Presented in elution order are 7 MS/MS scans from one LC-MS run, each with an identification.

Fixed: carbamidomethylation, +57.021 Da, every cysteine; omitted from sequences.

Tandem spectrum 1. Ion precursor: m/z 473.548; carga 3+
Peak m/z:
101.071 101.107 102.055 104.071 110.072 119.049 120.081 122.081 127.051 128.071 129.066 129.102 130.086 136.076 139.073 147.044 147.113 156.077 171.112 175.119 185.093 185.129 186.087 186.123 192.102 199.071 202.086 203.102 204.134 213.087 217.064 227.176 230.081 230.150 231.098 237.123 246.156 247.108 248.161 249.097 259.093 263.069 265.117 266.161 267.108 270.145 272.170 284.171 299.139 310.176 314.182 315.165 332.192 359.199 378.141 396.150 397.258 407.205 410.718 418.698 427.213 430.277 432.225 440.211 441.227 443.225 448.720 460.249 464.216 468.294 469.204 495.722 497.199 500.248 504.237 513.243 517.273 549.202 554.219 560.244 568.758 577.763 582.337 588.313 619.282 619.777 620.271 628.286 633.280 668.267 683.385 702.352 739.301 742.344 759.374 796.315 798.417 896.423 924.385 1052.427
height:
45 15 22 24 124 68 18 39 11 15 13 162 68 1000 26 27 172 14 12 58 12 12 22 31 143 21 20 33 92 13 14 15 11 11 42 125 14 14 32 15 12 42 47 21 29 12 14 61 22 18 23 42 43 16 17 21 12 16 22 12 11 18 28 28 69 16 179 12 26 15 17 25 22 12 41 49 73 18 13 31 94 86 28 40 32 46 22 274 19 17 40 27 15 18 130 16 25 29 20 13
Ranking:
* YTEEHGNAGQQGK, 99%
Theoretical neutral mass: 1417.6222 Da
Matched intensity: 71%
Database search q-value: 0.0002
Source protein: 1-phosphatidylinositol-3-phosphate 5-kinase (AXG93_4324s1170, A0A176VZV8)
Residues: 566-578
Fragment ions: 147.11 is y1+; 204.13 is y2+; 332.19 is y3+; 460.25 is y4+; 517.27 is y5+; 588.31 is y6+; 702.35 is y7+; 759.37 is y8+; 448.72 is y9++; 513.24 is y10++; 577.76 is y11++; 628.29 is y12++; 265.12 is b2+; 129.10 is y1-H2O+; 130.09 is y1-NH3+; 186.12 is y2-H2O+; 314.18 is y3-H2O+; 315.17 is y3-NH3+; 443.23 is y4-NH3+; 500.25 is y5-NH3+; 742.34 is y8-NH3+; 440.21 is y9-NH3++; 504.24 is y10-H2O++; 568.76 is y11-H2O++; 619.28 is y12-H2O++; 619.78 is y12-NH3++; 247.11 is b2-H2O+; 237.12 is a2+; 129.07 is int. AG; 186.09 is int. NA; 203.10 is int. TE-CO; 213.09 is int. TE-H2O; 231.10 is int. TE; 249.10 is int. EH-H2O; 259.09 is int. EE; 267.11 is int. EH; 378.14 is int. EEH-H2O; 396.15 is int. EEH; 497.20 is int. TEEH; 101.07 is imm(Q); 101.11 is imm(K); 102.06 is imm(E); 110.07 is imm(H); 136.08 is imm(Y)
Likely also present: M[Oxidation]DTNAIHK, charge 2, m/z 473.23; its peaks: 263.07 is b2+; 284.17 is y2+; 397.26 is y3+; 468.29 is y4+; 582.34 is y5+; 683.39 is y6+

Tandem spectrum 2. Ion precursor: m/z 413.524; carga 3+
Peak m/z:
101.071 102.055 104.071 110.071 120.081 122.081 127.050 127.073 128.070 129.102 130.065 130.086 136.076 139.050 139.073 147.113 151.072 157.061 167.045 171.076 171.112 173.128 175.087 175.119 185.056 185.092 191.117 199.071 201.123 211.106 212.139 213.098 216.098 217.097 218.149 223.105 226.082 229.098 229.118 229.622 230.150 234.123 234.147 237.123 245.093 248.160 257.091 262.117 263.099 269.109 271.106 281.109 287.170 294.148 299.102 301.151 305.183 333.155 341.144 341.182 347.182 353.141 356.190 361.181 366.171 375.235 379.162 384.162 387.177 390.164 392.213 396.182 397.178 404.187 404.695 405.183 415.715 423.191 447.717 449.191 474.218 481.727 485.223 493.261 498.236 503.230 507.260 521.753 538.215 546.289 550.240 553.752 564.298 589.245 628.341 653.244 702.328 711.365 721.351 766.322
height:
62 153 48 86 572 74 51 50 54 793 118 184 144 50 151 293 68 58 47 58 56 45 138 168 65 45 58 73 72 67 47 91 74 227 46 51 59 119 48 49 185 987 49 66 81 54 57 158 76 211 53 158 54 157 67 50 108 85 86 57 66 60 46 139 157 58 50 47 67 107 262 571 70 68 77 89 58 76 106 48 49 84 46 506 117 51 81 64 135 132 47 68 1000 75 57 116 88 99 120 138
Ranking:
* NETKLDDEM[Oxidation]K, 90%
Theoretical neutral mass: 1237.5496 Da
Matched intensity: 24%
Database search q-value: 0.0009
Fragment ions: 147.11 is y1+; 294.15 is y2+; 423.19 is y3+; 538.22 is y4+; 653.24 is y5+; 766.32 is y6+; 447.72 is y7++; 498.24 is y8++; 237.12 is b4++; 129.10 is y1-H2O+; 130.09 is y1-NH3+; 230.15 is y2-CH4SO+; 405.18 is y3-H2O+; 474.22 is y4-CH4SO+; 589.25 is y5-CH4SO+; 702.33 is y6-CH4SO+; 415.72 is y7-CH4SO++; 553.75 is y9-H2O++; 226.08 is b2-H2O+; 216.10 is a2+; 102.06 is imm(E)

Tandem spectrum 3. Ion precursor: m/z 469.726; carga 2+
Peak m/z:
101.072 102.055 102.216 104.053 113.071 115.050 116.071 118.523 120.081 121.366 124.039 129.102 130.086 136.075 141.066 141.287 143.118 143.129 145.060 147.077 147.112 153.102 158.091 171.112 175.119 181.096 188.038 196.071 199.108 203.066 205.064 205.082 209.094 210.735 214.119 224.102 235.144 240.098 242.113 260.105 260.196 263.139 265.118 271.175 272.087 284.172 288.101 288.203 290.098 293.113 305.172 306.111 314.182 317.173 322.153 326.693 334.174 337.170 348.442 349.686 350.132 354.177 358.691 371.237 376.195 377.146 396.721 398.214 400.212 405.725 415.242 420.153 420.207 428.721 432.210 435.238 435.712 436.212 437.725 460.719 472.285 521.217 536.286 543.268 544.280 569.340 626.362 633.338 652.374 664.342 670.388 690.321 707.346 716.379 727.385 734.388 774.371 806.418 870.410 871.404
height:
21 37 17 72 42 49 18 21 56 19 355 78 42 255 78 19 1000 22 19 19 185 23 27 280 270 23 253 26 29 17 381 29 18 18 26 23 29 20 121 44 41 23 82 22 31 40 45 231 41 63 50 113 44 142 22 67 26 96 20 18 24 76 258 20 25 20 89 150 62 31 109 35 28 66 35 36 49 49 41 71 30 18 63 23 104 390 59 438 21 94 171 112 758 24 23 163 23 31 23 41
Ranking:
* GM[Oxidation]TPTLM[Oxidation]R, 99%
Theoretical neutral mass: 937.4361 Da
Matched intensity: 33%
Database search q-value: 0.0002
Fragment ions: 175.12 is y1+; 322.15 is y2+; 435.24 is y3+; 536.29 is y4+; 633.34 is y5+; 317.17 is y5++; 734.39 is y6+; 205.06 is b2+; 306.11 is b3+; 158.09 is y1-NH3+; 371.24 is y3-CH4SO+; 472.29 is y4-CH4SO+; 569.34 is y5-CH4SO+; 670.39 is y6-CH4SO+; 716.38 is y6-H2O+; 358.69 is y6-H2O++; 432.21 is y7-H2O++; 141.07 is b2-CH4SO+; 242.11 is b3-CH4SO+; 288.10 is b3-H2O+; 437.73 is prec-CH4SO++; 460.72 is prec-H2O++; 104.05 is imm(M)

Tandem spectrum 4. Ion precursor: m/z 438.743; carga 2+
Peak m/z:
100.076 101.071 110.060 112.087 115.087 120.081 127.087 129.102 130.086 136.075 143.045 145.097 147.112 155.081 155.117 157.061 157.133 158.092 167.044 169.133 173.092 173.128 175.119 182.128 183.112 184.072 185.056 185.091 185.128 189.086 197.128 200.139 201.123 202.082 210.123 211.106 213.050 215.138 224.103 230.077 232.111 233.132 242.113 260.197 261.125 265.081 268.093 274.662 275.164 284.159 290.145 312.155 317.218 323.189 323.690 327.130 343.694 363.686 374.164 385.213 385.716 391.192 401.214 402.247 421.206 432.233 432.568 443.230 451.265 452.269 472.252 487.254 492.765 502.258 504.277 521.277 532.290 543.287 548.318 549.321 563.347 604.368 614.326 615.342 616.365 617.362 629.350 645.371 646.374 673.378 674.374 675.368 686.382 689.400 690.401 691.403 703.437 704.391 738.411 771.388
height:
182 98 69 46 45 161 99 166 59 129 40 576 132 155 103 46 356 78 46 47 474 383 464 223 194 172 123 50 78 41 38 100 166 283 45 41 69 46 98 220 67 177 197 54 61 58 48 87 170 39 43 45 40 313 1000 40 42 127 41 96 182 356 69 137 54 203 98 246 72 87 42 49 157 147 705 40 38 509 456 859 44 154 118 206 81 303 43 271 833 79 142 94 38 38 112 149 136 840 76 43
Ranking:
* ATSLLTDR, 99%
Theoretical neutral mass: 875.4712 Da
Matched intensity: 26%
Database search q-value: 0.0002
Fragment ions: 175.12 is y1+; 290.15 is y2+; 391.19 is y3+; 504.28 is y4+; 617.36 is y5+; 704.39 is y6+; 173.09 is b2+; 158.09 is y1-NH3+; 374.16 is y3-NH3+; 487.25 is y4-NH3+; 686.38 is y6-H2O+; 343.69 is y6-H2O++; 155.08 is b2-H2O+; 242.11 is b3-H2O+; 145.10 is a2+; 112.09 is imm(R-NH3)

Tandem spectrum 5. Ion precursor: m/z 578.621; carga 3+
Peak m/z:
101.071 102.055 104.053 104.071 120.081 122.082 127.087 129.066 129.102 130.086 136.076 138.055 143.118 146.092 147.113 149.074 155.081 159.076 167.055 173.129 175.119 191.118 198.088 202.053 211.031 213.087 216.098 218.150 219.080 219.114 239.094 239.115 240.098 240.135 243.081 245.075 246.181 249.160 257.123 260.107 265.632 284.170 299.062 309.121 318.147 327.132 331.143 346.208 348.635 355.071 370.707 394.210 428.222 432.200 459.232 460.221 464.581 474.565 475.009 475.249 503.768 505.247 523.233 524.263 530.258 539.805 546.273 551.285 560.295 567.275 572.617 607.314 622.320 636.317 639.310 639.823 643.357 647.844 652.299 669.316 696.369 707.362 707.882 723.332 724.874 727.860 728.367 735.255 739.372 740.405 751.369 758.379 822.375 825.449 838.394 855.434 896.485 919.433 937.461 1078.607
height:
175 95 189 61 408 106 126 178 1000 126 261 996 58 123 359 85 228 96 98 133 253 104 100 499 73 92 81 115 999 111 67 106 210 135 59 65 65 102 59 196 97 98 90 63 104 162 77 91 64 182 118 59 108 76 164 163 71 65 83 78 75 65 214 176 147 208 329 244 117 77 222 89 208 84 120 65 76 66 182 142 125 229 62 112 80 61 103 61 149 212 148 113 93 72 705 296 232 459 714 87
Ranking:
* QQSLTEKPDAINSM[Oxidation]R, 99%
Theoretical neutral mass: 1732.8414 Da
Matched intensity: 24%
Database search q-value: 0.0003
Source protein: Uncharacterized protein (AXG93_4324s1200, A0A176W164)
Residues: 399-413
Fragment ions: 175.12 is y1+; 523.23 is y4+; 636.32 is y5+; 707.36 is y6+; 822.38 is y7+; 919.43 is y8+; 460.22 is y8++; 524.26 is y9++; 639.31 is y11++; 739.37 is y13++; 257.12 is b2+; 459.23 is y4-CH4SO+; 643.36 is y6-CH4SO+; 758.38 is y7-CH4SO+; 855.43 is y8-CH4SO+; 428.22 is y8-CH4SO++; 607.31 is y11-CH4SO++; 239.12 is b2-H2O+; 240.10 is b2-NH3+; 327.13 is b3-NH3+; 669.32 is b6-H2O+; 505.25 is b9-H2O++; 101.07 is a1+; 572.62 is prec-H2O+++; 102.06 is imm(E); 104.05 is imm(M)

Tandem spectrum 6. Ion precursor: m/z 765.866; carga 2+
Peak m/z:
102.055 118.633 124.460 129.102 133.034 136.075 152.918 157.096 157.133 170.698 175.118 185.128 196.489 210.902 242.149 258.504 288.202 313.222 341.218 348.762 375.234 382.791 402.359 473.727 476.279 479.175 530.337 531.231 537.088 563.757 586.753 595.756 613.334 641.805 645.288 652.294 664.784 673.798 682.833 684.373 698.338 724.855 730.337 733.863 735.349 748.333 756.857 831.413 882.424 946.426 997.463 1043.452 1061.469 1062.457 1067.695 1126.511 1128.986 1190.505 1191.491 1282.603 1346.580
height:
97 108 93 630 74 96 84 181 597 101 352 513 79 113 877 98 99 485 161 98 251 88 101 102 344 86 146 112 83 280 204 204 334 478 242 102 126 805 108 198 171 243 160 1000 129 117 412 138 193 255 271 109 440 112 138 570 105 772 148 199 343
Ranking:
* ALGVEDDM[Oxidation]AHTSIR, 99%
Theoretical neutral mass: 1529.7144 Da
Matched intensity: 80%
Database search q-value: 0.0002
Fragment ions: 175.12 is y1+; 288.20 is y2+; 375.23 is y3+; 476.28 is y4+; 613.33 is y5+; 684.37 is y6+; 831.41 is y7+; 946.43 is y8+; 473.73 is y8++; 1061.47 is y9+; 531.23 is y9++; 1190.51 is y10+; 595.76 is y10++; 645.29 is y11++; 1346.58 is y12+; 673.80 is y12++; 730.34 is y13++; 185.13 is b2+; 242.15 is b3+; 341.22 is b4+; 997.46 is y9-CH4SO+; 1043.45 is y9-H2O+; 1126.51 is y10-CH4SO+; 563.76 is y10-CH4SO++; 586.75 is y10-H2O++; 1282.60 is y12-CH4SO+; 641.81 is y12-CH4SO++; 664.78 is y12-H2O++; 157.13 is a2+; 313.22 is a4+; 733.86 is prec-CH4SO++; 756.86 is prec-H2O++; 129.10 is int. GV-CO; 157.10 is int. GV; 102.06 is imm(E)

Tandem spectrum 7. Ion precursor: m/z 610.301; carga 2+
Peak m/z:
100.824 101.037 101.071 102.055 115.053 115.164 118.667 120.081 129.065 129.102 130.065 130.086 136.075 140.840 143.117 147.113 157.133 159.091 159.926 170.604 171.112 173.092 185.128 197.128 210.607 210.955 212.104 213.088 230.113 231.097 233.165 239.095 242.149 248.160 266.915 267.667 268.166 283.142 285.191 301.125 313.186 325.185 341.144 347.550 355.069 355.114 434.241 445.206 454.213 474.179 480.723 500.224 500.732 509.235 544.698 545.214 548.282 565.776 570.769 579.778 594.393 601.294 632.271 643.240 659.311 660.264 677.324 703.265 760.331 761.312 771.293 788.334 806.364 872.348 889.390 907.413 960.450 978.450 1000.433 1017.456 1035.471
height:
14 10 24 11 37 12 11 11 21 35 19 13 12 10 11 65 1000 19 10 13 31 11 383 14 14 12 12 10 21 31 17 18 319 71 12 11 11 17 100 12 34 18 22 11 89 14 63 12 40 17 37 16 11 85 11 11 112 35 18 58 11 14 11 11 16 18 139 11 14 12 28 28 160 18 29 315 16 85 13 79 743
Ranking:
* ALGATEENWTK, 99%
Theoretical neutral mass: 1218.5881 Da
Matched intensity: 84%
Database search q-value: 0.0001
Source protein: Phthiocerol/phthiodiolone dimycocerosyl transferase C-terminal domain-containing protein (AXG93_1080s1000, A0A176W3S9)
Residues: 7-17
Fragment ions: 147.11 is y1+; 248.16 is y2+; 434.24 is y3+; 548.28 is y4+; 677.32 is y5+; 806.36 is y6+; 907.41 is y7+; 454.21 is y7++; 978.45 is y8+; 1035.47 is y9+; 185.13 is b2+; 242.15 is b3+; 313.19 is b4+; 129.10 is y1-H2O+; 130.09 is y1-NH3+; 659.31 is y5-H2O+; 445.21 is y7-H2O++; 480.72 is y8-H2O++; 1017.46 is y9-H2O+; 509.24 is y9-H2O++; 565.78 is y10-H2O++; 157.13 is a2+; 285.19 is a4+; 601.29 is prec-H2O++; 101.07 is int. GA-CO; 129.07 is int. GA; 143.12 is int. LG-CO; 171.11 is int. LG; 173.09 is int. AT; 212.10 is int. GAT-H2O; 213.09 is int. TE-H2O; 230.11 is int. GAT; 231.10 is int. TE; 474.18 is int. TEEN; 102.06 is imm(E); 159.09 is imm(W)

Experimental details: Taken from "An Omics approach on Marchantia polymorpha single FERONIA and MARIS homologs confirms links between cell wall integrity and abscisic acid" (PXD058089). Sample: Marchantia polymorpha. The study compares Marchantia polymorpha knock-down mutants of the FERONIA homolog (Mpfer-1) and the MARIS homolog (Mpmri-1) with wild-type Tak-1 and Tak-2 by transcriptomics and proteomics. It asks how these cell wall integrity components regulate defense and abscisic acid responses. Conditions of this sample: run type: fraction series; material: thallus with rhizoids; pooled conditions: Tak-1, Tak-2, Mpfer-1, Mpmri-1; extract: strong cation exchange fractionation; fraction: SCX fraction 6. Enzymatic digestion was performed using trypsin. These are HCD spectra acquired on Q Exactive Plus.